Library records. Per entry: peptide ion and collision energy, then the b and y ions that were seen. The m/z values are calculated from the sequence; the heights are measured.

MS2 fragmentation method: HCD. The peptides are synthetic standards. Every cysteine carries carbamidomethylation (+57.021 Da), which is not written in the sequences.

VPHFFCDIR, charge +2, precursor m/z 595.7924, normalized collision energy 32
175.119  10 y1
197.128  7 b2
288.203  100 y2
334.187  11 b3
403.230  1 y3
481.256  3 b4
497.732  68 y7^2
546.258  47 y8^2
563.261  4 y4
628.324  1 b5
710.329  39 y5
857.397  70 y6
903.382  8 b7
994.456  34 y7
1091.509  4 y8

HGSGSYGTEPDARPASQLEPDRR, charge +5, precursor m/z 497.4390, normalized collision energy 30
166.114  39 y2^2
175.119  9 y1
195.088  8 b2
272.154  19 y4^2
282.120  2 b3
331.220  2 y2
336.675  1 y5^2
339.141  9 b4
374.156  1 b8^2
390.207  1 y10^3
426.173  38 b5
442.241  1 y11^3
465.920  97 y12^3
504.262  14 y13^3
536.281  2 y9^2
536.613  100 y14^3
543.300  6 y4
579.627  15 y15^3
584.807  11 y10^2
589.237  11 b6
613.310  11 y16^3
632.317  34 y17^3
646.258  10 b7
698.376  5 y12^2
804.416  4 y14^2

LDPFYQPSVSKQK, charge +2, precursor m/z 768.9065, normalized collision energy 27
147.113  1 y1
229.118  2 b2
275.171  1 y2
326.171  2 b3
403.266  1 y3
473.239  3 b4
490.298  4 y4
532.790  2 y9^2
606.325  1 y10^2
636.303  6 b5
654.851  100 y11^2
676.399  1 y6
695.854  1 b12^2
712.364  8 y12^2
764.361  8 b6
773.452  33 y7
901.510  7 y8
1047.515  1 b9
1064.573  11 y9
1211.642  2 y10
1308.695  2 y11

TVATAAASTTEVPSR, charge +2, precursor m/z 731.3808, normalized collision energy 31
201.123  56 b2
272.160  25 b3
359.204  74 y3
458.272  25 y4
586.320  13 b7
587.315  16 y5
688.362  33 y6
789.410  29 y7
876.442  100 y8
947.479  84 y9
1018.516  83 y10
1089.553  39 y11
1190.601  41 y12
1261.638  43 y13

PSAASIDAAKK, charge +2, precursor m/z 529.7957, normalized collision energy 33
147.113  22 y1
185.092  45 b2
256.129  32 b3
275.208  15 y2
327.166  24 b4
346.245  8 y3
414.198  6 b5
417.282  22 y4
437.753  7 y9^2
481.269  17 y10^2
532.309  16 y5
642.309  9 b7
645.393  12 y6
713.346  2 b8
732.425  52 y7
784.384  6 b9
803.462  52 y8
874.499  68 y9
912.479  5 b10
961.531  100 y10

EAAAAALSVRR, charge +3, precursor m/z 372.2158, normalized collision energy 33
175.119  72 y1
201.087  3 b2
215.648  1 y3^2
259.164  6 y4^2
315.706  14 y5^2
331.220  2 y2
351.224  46 y6^2
386.743  100 y7^2
422.262  87 y8^2
430.288  3 y3
457.780  55 y9^2
470.764  2 b10^2
493.299  10 y10^2
517.320  14 y4
630.405  8 y5
772.479  4 y7